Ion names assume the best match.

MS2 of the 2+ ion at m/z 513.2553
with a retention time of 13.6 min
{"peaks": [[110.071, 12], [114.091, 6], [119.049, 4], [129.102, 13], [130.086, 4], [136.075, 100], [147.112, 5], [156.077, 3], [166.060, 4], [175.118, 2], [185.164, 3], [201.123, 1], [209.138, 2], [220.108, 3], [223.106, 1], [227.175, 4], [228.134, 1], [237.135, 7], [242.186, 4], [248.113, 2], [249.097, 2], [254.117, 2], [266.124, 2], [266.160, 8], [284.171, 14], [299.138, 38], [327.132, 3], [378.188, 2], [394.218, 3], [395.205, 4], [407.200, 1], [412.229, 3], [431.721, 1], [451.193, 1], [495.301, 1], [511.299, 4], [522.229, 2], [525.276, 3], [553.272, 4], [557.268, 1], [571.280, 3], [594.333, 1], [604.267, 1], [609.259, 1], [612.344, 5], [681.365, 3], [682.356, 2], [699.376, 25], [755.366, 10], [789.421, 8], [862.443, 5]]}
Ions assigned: 147.112: y1; 284.171: y2; 412.229: y3; 511.299: y4; 612.344: y5; 699.376: y6; 862.443: y7; 431.721: y7²⁺; 327.132: b2; 129.102: y1-H2O; 130.086: y1-NH3; 266.160: y2-H2O; 394.218: y3-H2O; 395.205: y3-NH3; 594.333: y5-H2O; 681.365: y6-H2O; 682.356: y6-NH3; 299.138: a2; 201.123: internal-TV; 228.134: internal-VQ; 266.124: internal-QH; 110.071: imm(H); 136.075: imm(Y)
First choice: YYSTVQHK
Estimated probability: 99%
Chemical formula: C47H68N12O14; Calculated monoisotopic mass: 1024.4978 Da; Mass error: -1.7 ppm; Share of listed intensity explained: 75%; From protein: 4'-phosphopantetheine phosphatase (PANK4, Q9NVE7); Position in protein: 50-57; Precursor neutral mass: 1024.496 Da

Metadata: This one is from Homo sapiens. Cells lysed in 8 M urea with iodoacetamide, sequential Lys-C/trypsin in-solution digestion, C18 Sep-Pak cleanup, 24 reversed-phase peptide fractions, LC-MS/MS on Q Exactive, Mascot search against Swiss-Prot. Conditions of this sample: run type: fraction series; strain: MHCC97H; material: cells; health: hepatocellular carcinoma; method: Q Exactive, data-dependent LC-MS/MS. For these spectra the fragmentation method was HCD.